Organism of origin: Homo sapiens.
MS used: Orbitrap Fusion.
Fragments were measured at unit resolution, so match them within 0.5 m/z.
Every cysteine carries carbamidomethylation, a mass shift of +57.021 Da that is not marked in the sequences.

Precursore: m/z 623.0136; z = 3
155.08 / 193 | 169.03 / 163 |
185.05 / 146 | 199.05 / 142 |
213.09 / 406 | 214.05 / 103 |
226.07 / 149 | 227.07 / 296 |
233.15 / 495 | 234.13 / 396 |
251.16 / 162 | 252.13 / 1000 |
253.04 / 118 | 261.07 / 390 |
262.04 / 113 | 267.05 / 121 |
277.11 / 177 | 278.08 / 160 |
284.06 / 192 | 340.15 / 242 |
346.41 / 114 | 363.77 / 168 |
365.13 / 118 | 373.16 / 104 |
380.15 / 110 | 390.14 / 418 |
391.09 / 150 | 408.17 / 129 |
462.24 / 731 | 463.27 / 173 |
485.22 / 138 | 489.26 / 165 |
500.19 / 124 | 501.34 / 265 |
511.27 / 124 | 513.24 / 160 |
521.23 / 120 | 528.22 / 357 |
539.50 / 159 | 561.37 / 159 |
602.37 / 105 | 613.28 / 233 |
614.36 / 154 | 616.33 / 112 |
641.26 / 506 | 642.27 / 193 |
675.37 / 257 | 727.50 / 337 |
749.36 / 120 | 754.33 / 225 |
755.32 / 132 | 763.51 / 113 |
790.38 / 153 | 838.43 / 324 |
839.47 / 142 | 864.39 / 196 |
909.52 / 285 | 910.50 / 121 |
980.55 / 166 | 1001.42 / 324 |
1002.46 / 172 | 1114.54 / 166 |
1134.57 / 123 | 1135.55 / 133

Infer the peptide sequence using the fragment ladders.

The precursor at m/z 623.0136 with charge 3+ has a neutral mass of 1866.019 Da.

y ions in order from the C-terminus, measured from water plus a proton (19.018):
y(n) 155.08: +136.06 = an unassigned stretch
y(n) 252.13: +97.05 = P
y(n) 365.13: +113.00 = L/I
y(n) 462.24: +97.11 = P
y(n) 561.37: +99.13 = V
y(n) 675.37: +114.00 = N
y(n) 838.43: +163.06 = Y
y(n) 909.52: +71.09 = A
y(n) 980.55: +71.03 = A
y(n) 1134.57: +154.02 = possibly G + P
Delta (MH+ - last y): 732.46 = an unassigned stretch

Reading the b ions from the N-terminus, with a proton (1.007) as the start:
b2 261.07: +260.06 = possibly E + M, or F + L/I, or L/I + M(+15.99), or P + Y
b3 390.14: +129.07 = E
b4 521.23: +131.09 = M
b(n) 790.38: +269.15 = possibly L/I + R

The complement of y 1134.57 lies 212.23 from b 521.23: possibly D + P, or L/I + V
The complement of y 1134.57 lies 56.92 from b 790.38: G
The complement of y 980.55 lies 97.10 from b 790.38: P

Partial sequence: [260.06 Da]EM[212.23 Da]GPAAYNVPLP[136.06 Da]. Each L may be isoleucine.

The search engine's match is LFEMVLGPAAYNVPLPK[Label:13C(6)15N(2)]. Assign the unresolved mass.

260.06 = LF (calculated 260.152)
212.23 = VL (calculated 212.152)
136.06 = K[Label:13C(6)15N(2)] (calculated 136.109)
Its calculated mass is 1866.020 Da, and the precursor gives 1866.019.

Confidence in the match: almost certain, 99%
Peak annotations: y1 +K[Label:13C(6)15N(2)] 155.08, y2 +P 252.13, y3 +L 365.13, y4 +P 462.24, y5 +V 561.37, y6 +N 675.37, y7 +Y 838.43, y8 +A 909.52, y9 +A 980.55, y10++ +P 539.50, y11 +G 1134.57, b2 +LF 261.07, b3 +E 390.14, b4 +M 521.23, b7 +VLG 790.38, a2 233.15, b3 iso1 391.09, y4 iso1 463.27, y7 iso1 839.47, y8 iso1 910.50